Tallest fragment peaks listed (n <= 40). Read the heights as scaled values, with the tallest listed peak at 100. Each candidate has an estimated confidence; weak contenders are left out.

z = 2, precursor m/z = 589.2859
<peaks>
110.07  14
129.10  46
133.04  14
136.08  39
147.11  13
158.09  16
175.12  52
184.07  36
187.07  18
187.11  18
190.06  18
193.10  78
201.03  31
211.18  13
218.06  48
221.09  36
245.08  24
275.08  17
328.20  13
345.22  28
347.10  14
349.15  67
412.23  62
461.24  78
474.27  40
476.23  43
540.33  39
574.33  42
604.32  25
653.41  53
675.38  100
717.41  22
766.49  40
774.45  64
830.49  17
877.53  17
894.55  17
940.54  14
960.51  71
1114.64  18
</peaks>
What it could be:
1. GC(cam)GEVTLGAASR, probability 99%
Modified residues: carbamidomethylation on C2
Monoisotopic mass: 1176.5557 Da
Precursor error: +1.3 ppm
Order taken from the database: G1-C2, G8-S11
Assignments:
<peaks>
110.07  14 [?]
129.10  46 [?]
133.04  14 [Imm-C(cam)]
136.08  39 [?]
147.11  13 [?]
158.09  16 [y1-NH3]
175.12  52 [y1]
184.07  36 [?]
187.07  18 [?]
187.11  18 [?]
190.06  18 [a2]
193.10  78 [?]
201.03  31 [?]
211.18  13 [?]
218.06  48 [b2]
221.09  36 [?]
245.08  24 [?]
275.08  17 [b3]
328.20  13 [?]
345.22  28 [?]
347.10  14 [C(cam)GE internal]
349.15  67 [?]
412.23  62 [?]
461.24  78 [y5]
474.27  40 [?]
476.23  43 [?]
540.33  39 [?]
574.33  42 [y6]
604.32  25 [?]
653.41  53 [?]
675.38  100 [y7]
717.41  22 [?]
766.49  40 [?]
774.45  64 [y8]
830.49  17 [?]
877.53  17 [?]
894.55  17 [?]
940.54  14 [?]
960.51  71 [y10]
1114.64  18 [?]
</peaks>

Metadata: The study covers Spodoptera frugiperda and Trichoplusia ni. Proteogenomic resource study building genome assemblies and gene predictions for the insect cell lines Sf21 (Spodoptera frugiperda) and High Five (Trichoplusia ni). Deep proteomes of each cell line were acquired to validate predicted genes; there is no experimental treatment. Sample details: strain: Sf21; material: cells; extract: tryptic peptides, high pH reversed-phase prefractionated; method: MaxQuant Andromeda peak list, HCD FTMS. Proteolytic enzyme: trypsin. Charge deconvolution was applied to those fragments whose charge was readable.